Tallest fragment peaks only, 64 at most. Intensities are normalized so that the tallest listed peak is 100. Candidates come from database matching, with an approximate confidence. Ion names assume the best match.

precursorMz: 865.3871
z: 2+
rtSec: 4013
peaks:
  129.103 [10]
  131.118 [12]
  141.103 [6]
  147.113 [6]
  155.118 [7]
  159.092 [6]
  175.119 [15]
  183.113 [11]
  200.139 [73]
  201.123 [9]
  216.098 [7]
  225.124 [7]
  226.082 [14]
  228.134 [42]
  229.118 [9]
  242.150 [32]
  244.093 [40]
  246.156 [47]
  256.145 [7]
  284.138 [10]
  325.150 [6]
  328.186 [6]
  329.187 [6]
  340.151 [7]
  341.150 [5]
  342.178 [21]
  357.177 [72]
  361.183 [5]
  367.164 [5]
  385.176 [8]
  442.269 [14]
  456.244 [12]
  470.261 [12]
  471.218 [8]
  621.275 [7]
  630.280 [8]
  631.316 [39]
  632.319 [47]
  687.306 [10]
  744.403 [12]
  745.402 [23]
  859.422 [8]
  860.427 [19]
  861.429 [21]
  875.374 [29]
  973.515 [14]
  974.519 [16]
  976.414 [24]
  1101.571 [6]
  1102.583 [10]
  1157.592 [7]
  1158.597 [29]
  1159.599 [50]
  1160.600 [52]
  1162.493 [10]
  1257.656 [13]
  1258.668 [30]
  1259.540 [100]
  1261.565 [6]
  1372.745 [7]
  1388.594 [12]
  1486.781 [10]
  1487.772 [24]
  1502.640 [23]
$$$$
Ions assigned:
y10 1259.54
a2 200.14
int. INE 357.18
y2 246.16
b2 228.13
y7 875.37
y8 976.41
y12 1502.64
b3 342.18
y1 175.12
y11 1388.59
y9 1162.49
y5 687.31
b4 471.22
y10(2+) 630.28
y10-18(2+) 621.28
Imm-W 159.09
b3-17 325.15
y3 361.18
ID: NINEPWTGMYYDAR (almost certain, 99%)
Calculated mass: 1728.7566 Da; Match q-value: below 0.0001; Species: Myxococcus xanthus

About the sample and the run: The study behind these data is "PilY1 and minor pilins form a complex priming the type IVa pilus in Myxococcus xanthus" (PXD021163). Sample origin: Myxococcus xanthus DK 1622. The sample: strain: DK1622 derivative. For digestion, trypsin was used. The data come from Q Exactive.